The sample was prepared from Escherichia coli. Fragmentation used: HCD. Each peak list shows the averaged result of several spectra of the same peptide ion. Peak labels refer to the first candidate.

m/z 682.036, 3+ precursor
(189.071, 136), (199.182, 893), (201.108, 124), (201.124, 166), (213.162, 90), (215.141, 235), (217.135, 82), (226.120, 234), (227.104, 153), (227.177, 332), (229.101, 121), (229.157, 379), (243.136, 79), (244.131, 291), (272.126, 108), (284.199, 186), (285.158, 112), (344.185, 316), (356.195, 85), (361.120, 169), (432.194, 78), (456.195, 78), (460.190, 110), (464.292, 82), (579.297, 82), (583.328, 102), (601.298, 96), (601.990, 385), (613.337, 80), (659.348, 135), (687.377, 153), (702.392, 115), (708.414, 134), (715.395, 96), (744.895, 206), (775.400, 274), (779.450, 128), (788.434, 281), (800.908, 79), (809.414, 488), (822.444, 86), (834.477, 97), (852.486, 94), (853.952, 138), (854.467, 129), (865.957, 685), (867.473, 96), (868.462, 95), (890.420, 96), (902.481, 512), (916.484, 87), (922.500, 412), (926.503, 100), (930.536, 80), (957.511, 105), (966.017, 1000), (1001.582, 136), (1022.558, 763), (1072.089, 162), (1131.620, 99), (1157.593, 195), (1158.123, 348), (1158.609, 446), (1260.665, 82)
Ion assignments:
  702.39 y6
  916.48 y8
  1131.62 y10
  1260.67 y11
  687.38 y12^2
  744.90 y13^2
  809.41 y14^2
  865.96 y15^2
  922.50 y16^2
  966.02 y17^2
  201.12 b2
  800.91 y14-17^2
  957.51 y17-17^2
  1022.56 p^2
Top candidate: LSLIEDIESKVDRAQAEK (high)
Elemental formula: C87H150N24O32; Intensity explained: 33%; Bonds covered: 10 of 17; Residues the ladder does not order: S9-K10, V11-D12, R13-K18